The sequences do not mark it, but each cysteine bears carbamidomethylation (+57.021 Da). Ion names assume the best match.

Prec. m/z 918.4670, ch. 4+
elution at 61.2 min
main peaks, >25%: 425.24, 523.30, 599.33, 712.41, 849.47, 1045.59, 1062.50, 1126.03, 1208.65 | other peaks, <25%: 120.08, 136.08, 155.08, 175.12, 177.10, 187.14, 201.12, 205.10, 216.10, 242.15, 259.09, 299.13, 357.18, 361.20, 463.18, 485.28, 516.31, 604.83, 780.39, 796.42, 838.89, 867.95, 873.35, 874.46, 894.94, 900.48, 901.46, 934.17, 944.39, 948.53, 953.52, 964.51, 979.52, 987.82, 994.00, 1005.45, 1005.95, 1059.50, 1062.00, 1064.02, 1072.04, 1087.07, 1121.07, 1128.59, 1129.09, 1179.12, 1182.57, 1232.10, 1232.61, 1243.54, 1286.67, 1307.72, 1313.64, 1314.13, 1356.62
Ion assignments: {"y1": 175.12, "y4": 485.28, "y5": 599.33, "y6": 712.41, "y7": 849.47, "y7^2+": 425.24, "y8": 948.53, "y9": 1045.59, "y9^2+": 523.30, "y10": 1208.65, "y10^2+": 604.83, "y11": 1307.72, "b2": 205.10, "b4": 463.18, "b7": 873.35, "b8": 944.39, "b11": 1243.54, "b12": 1356.62, "b18^2+": 1005.45, "b19^2+": 1062.00, "b20^2+": 1126.03, "b21^2+": 1182.57, "b22^2+": 1232.10, "b23^2+": 1313.64, "a2": 177.10, "internal IQ": 242.15, "internal EE": 259.09, "internal QDI": 357.18, "immonium F": 120.08, "immonium Y": 136.08, "b18^2+ iso1": 1005.95, "b22^2+ iso1": 1232.61, "b23^2+ iso1": 1314.13}
Peptide call: GFEEICHALADIATTHQDIQIVYPVHLNPNVR
Conf.: 0.99
Close rivals: -
PTMs: only the fixed ones | Elemental formula: C163H252N46O49S | Calculated monoisotopic mass: 3669.8362 Da | Mass error: +0.7 ppm | Intensity explained: 66% | Bonds covered: 18 of 31 | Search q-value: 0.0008 | Protein's organism: Escherichia coli | Residues whose order the peaks leave open: G1-F2, I5-H7, L9-D11, A13-D18, P29-V31

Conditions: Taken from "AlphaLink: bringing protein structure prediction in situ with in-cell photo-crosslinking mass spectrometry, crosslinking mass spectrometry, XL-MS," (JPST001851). The sample comes from Escherichia coli. Sample conditions: run type: fraction series; strain: K12; material: cells; treatment: photo-leucine labelling and in-cell UV crosslinking; dose: 0.75 mM photo-leucine; time: 22 h growth; medium: M9 minimal medium with 0.2% glucose; extract: membrane fraction, crosslinked peptides enriched by SCX and SEC; fraction: SCX20_SEC6. For digestion, trypsin was used. The instrument was Orbitrap Fusion Lumos.